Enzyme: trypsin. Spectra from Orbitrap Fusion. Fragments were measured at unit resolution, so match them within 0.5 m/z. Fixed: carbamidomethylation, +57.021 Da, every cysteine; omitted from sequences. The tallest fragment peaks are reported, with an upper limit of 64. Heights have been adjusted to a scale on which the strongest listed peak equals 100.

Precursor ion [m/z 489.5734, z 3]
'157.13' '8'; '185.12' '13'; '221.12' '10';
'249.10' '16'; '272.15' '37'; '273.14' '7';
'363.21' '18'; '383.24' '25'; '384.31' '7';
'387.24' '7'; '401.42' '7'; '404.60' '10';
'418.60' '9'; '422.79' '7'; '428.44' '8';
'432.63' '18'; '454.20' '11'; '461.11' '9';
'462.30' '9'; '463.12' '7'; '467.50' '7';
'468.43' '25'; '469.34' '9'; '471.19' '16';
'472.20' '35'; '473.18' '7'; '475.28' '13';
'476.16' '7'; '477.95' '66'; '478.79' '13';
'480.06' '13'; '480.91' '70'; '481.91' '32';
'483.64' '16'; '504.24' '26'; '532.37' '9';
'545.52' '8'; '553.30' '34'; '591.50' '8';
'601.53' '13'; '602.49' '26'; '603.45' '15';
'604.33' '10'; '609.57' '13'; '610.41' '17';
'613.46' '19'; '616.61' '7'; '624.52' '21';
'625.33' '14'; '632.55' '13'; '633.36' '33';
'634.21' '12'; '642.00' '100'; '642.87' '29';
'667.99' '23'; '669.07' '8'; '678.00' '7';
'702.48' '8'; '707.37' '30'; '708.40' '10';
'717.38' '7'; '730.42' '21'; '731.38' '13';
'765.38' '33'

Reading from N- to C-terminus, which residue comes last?
Arginine, i.e. R.

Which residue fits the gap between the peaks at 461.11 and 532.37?
Delta = 71.26; match: alanine (A) (residue mass 71.04).

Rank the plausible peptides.
- AIFEAAVNM(+15.99)SNQR	99%

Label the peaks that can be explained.
157.13 = a2 or y1-H2O; 185.12 = b2; 383.24 = y6++; 432.63 = y7++; 461.11 = b4; 468.43 = y8++; 483.64 = parent-H2O+++; 504.24 = y4; 532.37 = b5; 642.00 = y11++; 702.48 = b7; 765.38 = y6

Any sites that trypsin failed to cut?
It has none.